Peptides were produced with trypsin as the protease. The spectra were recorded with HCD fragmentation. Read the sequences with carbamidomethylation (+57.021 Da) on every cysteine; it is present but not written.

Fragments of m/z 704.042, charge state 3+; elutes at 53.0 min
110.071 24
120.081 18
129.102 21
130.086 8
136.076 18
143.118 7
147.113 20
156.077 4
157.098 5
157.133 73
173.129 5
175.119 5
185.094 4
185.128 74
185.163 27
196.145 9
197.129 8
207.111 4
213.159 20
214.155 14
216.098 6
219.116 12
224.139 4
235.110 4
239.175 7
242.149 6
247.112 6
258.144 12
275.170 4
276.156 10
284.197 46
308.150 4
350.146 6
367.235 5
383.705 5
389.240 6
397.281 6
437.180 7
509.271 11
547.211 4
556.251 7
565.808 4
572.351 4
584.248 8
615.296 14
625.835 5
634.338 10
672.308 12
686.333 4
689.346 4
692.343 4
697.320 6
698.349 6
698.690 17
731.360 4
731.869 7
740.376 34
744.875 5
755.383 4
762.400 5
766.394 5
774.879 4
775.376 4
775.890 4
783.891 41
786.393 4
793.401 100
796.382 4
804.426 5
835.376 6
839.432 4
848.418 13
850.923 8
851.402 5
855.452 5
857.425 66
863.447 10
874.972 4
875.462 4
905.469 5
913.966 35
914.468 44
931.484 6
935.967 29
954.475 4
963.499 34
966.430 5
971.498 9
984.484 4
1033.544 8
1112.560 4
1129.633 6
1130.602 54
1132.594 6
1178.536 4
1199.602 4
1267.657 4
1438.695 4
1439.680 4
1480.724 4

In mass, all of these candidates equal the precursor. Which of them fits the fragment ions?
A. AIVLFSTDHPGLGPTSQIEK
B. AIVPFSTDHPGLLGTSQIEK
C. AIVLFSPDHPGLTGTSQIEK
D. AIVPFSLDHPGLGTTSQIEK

Answer: C
Matches among the b and y ions: 11 for A, 8 for B, 18 for C and 13 for D.

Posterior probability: 99%
Ion assignments:
y1 +K: 147.113
y2 +E: 276.156
y3 +I: 389.240
y7: 762.400
y8 +T: 863.447
y10 +GL: 1033.544
y11 +P: 1130.602
y11++: 565.808
y12 +H: 1267.657
y12++: 634.338
y14++ +PD: 740.376
y15++ +S: 783.891
y16++ +F: 857.425
y17++ +L: 913.966
y18++ +V: 963.499
b2 +AI: 185.128
b3 +V: 284.197
b4 +L: 397.281
y1-H2O: 129.102
y1-NH3: 130.086
y2-H2O: 258.144
y14-NH3++: 731.869
y15-H2O++: 774.879
y15-NH3++: 775.376
y16-H2O++: 848.418
a2: 157.133
int IV-CO: 185.163
int FS-CO: 207.111
int IV: 213.159
int QI-CO: 214.155
int SQ: 216.098
int FS: 235.110
int QI: 242.149
int PDH: 350.146
int SPDH: 437.180
Imm-H: 110.071
Imm-F: 120.081
y17++ M+1: 914.468